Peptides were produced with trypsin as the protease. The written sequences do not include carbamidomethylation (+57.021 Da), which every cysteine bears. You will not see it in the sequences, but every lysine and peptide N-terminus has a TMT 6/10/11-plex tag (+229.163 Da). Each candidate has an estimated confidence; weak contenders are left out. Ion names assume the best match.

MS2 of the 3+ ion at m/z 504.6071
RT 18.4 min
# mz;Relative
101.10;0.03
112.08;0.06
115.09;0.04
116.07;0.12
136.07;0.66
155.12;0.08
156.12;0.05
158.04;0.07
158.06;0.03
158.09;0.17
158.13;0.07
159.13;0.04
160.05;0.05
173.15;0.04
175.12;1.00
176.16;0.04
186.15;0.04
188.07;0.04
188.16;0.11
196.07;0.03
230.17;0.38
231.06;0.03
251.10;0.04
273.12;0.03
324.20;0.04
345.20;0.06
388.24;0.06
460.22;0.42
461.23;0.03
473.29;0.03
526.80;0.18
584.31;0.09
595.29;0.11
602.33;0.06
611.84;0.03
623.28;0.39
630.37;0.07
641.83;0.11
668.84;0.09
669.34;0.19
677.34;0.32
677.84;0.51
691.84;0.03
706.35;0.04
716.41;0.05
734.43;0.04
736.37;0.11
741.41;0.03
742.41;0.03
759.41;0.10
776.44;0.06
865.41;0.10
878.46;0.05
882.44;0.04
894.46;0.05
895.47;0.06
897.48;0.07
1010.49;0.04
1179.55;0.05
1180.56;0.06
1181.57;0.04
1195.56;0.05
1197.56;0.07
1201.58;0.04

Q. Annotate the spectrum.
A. 175.12: y1, 136.07: immonium Y, 460.22: b2, 623.28: b3, 230.17: intact tag, 669.34: b7++, 526.80: y6++, 158.09: y1-NH3, 736.37: b4, 595.29: a3, 759.41: y4-NH3, 865.41: b5, 584.31: y7++, 630.37: y3-NH3, 602.33: int(EKD), 776.44: y4, 345.20: b1, 112.08: immonium R-NH3, 324.20: y3++, 611.84: b6++, 473.29: int(KD), 273.12: y2-NH3

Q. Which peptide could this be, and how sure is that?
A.
1) DDYIEKDR (almost certain, 99%)

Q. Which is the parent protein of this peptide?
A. Ribulose bisphosphate carboxylase large chain (rbcL, B7U6F7, Haematococcus lacustris), residues 351 to 358; it is shared, with other genes numbering 1.

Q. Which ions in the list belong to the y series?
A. y1, y3, y4, y6 and y7.